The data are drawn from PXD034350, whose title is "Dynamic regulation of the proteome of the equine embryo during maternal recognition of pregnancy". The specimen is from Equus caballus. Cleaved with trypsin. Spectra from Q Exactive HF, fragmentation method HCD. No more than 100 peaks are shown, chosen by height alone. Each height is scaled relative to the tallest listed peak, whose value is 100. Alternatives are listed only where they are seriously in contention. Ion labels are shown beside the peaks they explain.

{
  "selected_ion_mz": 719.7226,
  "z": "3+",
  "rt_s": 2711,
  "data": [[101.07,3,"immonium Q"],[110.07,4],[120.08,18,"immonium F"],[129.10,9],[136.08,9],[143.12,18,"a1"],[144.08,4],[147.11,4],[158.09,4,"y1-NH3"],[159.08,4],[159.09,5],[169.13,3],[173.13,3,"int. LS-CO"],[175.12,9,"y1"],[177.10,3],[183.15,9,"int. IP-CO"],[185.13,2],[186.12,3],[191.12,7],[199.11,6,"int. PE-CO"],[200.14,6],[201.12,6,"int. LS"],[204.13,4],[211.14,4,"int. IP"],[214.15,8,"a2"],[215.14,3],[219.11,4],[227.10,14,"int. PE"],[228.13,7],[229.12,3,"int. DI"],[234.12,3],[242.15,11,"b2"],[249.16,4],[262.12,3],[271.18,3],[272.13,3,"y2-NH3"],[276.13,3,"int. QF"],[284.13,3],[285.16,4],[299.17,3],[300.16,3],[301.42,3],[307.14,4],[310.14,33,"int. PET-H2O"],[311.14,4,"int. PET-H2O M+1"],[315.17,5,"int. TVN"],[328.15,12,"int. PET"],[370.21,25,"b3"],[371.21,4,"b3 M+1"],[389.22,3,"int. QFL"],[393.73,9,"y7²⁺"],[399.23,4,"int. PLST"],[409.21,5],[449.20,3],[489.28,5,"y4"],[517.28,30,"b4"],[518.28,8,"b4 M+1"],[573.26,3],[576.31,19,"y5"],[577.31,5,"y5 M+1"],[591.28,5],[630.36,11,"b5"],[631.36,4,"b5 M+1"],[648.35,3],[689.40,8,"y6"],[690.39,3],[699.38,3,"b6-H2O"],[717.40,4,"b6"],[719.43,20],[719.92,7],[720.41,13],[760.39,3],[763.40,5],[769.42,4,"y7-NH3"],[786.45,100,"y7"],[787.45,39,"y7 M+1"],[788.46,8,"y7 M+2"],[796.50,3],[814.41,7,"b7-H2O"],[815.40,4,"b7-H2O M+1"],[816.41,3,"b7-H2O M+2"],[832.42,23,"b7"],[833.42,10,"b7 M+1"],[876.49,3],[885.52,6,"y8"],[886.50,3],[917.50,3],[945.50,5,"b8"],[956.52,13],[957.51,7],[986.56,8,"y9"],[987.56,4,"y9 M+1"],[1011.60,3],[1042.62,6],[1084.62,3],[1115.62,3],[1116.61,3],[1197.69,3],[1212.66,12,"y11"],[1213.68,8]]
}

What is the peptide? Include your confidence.
[+57.0215]-IAQFLSDIPETVPLSTVNR, 0.90

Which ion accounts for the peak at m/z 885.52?
m/z 885.52 corresponds to y8, i.e. the last 8 residues (VPLSTVNR), charge 1+.

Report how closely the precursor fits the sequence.
The theoretical value, m/z 719.7232, yields a relative error of -0.8 ppm.

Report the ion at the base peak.
m/z 786.45 = y7; the last 7 residues (PLSTVNR), charge 1+.

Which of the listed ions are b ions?
b2, b3, b4, b5, b6, b7 and b8.